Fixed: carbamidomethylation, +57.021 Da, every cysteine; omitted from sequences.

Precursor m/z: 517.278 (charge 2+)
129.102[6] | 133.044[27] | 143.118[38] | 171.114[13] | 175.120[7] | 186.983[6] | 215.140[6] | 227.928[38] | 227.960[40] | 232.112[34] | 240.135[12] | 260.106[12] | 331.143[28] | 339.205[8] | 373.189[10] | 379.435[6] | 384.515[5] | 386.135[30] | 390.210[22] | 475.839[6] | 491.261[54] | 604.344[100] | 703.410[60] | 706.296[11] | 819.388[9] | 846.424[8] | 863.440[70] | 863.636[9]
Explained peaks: 175.12 [y1]; 390.21 [y4]; 491.26 [y5]; 604.34 [y6]; 703.41 [y7]; 863.44 [y8]; 171.11 [b2]; 331.14 [b3]; 373.19 [y4-NH3]; 846.42 [y8-NH3]; 143.12 [a2]; 215.14 [int LT]; 232.11 [int VC-CO]; 260.11 [int VC]; 133.04 [immonium C(cam)]
Candidate: AVCVLTGASR (99%)
Theoretical neutral mass: 1032.5386 Da; Matched intensity: 72%; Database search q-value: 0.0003

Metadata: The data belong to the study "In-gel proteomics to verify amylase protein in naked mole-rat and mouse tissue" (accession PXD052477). Species listed for the study: Mus musculus and Heterocephalus glaber. Sample details: extract: in-gel tryptic digest. The peptides come from proteins digested with trypsin. Fragmentation: HCD; instrument: Orbitrap Exploris 480.